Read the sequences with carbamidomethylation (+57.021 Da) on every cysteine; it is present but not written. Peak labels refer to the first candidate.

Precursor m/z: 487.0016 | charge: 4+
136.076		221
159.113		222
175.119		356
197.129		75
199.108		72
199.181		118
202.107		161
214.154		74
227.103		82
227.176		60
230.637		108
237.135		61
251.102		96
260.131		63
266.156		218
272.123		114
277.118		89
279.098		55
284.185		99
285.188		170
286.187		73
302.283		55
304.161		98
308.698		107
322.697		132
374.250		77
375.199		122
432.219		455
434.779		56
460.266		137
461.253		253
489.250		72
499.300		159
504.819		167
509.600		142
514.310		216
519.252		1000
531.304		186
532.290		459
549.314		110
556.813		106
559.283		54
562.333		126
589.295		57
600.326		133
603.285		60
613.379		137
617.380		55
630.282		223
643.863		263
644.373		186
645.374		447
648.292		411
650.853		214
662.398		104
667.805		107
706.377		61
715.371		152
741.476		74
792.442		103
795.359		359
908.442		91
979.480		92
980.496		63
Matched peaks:
175.119,y1 +R
434.779,y8(2+)
499.300,y9(2+) +E
556.813,y10(2+) +N(deam)
600.326,y11(2+) +S
650.853,y12(2+) +T
715.371,y13(2+) +E
509.600,y14(3+) +P
272.123,b3 +DGV
286.187,y2-NH3
706.377,y13-H2O(2+)
Peptide call: DGVFPETSN(deam)EGRVPVGKR
Confidence: 99%
Molecular formula: C83H133N25O29; Error: +3.7 ppm; Share of listed intensity explained: 15%; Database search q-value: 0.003; Measured neutral mass: 1943.977 Da

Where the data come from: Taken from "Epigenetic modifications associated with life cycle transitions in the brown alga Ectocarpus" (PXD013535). The sample analysed here came from Ectocarpus siliculosus. Sample details: strain: Ec32; material: histones from isolated nuclei; extract: acid-extracted histones, SDS-PAGE gel band, protease digest. The proteins underwent trypsin digestion. Run on Q Exactive HF-X, fragmented with HCD.